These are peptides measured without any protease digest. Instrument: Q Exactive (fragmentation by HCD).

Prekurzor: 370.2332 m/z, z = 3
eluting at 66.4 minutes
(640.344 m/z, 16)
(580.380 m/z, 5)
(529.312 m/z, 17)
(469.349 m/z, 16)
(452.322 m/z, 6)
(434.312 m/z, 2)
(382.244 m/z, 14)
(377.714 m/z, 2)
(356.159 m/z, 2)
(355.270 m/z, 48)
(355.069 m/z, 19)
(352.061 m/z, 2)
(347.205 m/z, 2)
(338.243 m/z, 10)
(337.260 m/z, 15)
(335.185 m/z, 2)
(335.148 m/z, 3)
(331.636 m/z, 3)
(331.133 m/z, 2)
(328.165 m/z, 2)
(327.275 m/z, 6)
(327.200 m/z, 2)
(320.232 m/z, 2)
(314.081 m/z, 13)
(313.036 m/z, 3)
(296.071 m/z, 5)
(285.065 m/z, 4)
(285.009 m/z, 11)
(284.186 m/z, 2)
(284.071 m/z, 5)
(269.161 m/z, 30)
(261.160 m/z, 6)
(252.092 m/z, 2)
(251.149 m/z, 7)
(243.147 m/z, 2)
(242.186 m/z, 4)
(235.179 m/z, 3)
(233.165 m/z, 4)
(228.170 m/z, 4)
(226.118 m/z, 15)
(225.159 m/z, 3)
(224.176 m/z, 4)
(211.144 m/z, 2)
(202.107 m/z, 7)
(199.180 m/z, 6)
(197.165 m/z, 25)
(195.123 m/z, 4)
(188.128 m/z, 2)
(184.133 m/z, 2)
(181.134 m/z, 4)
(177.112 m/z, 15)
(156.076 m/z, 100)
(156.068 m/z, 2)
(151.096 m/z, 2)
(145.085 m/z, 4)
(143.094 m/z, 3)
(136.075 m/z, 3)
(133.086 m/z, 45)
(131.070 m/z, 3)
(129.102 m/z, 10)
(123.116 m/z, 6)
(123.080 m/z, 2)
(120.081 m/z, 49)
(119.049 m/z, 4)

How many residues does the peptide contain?
It has 9 residues.

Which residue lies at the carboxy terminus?
Histidine [H].

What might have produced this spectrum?
KLLPQFLLH (prob. 0.99)

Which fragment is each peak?
120.081 imm(F), 156.076 y1, 211.144 int. LP, 224.176 b2-H2O, 225.159 b2-NH3, 226.118 int. PQ, 233.165 int. FL-CO, 242.186 b2, 251.149 y2-H2O, 261.160 int. FL, 269.161 y2, 327.275 a3, 337.260 b3-H2O, 338.243 b3-NH3, 355.270 b3, 377.714 y6^2, 382.244 y3, 434.312 b4-H2O, 452.322 b4, 529.312 y4, 580.380 b5, 640.344 y5-NH3